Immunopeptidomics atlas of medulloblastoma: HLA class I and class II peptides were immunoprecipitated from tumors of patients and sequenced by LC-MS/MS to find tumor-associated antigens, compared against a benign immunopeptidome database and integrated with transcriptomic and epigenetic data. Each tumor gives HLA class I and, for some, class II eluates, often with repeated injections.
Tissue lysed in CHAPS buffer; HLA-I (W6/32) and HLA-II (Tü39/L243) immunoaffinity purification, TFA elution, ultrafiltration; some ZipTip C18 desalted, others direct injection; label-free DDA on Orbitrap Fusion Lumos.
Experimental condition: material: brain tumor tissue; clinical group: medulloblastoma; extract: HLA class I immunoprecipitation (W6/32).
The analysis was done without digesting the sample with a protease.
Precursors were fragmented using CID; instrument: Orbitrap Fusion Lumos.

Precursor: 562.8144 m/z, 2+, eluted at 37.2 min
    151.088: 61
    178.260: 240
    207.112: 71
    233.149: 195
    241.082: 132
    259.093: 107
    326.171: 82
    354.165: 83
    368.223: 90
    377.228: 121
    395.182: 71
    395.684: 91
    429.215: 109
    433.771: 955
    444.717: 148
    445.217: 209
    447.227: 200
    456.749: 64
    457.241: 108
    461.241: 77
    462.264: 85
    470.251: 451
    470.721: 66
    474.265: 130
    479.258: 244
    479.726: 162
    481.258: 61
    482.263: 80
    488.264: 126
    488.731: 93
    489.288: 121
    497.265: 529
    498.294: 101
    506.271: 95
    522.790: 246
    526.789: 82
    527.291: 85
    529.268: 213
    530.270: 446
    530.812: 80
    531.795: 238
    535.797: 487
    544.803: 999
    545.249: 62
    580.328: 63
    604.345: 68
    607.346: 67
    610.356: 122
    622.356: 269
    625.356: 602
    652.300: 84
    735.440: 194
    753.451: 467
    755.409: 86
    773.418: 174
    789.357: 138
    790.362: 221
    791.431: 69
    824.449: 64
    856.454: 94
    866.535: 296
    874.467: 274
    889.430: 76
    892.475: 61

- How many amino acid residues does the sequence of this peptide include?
  Peptide length = 9 residues.

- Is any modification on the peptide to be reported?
  No.

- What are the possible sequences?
  EEIKKYTTL
Confidence in the match: 0.99

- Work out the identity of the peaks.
  y2 = 233.149; y4 = 497.265; y5 = 625.356; y6 = 753.451; y6^2 = 377.228; y7 = 866.535; y7^2 = 433.771; y8^2 = 498.294; b2 = 259.093; b6 = 791.431; b7 = 892.475; y5-H2O = 607.346; y6-H2O = 735.440; y6-H2O^2 = 368.223; y8-H2O^2 = 489.288; b2-H2O = 241.082; b3-H2O = 354.165; b4-H2O = 482.263; b5-H2O = 610.356; b6-H2O = 773.418; b7-H2O = 874.467; b8-H2O^2 = 488.264

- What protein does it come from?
  BMP-2-inducible protein kinase (BMP2K, Q9NSY1), residues 219 to 227.

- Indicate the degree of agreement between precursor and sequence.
  The expected m/z is 562.8135, making the error +1.6 ppm.

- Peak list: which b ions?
  b2, b6 and b7.

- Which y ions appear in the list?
  y2, y4, y5, y6, y7 and y8.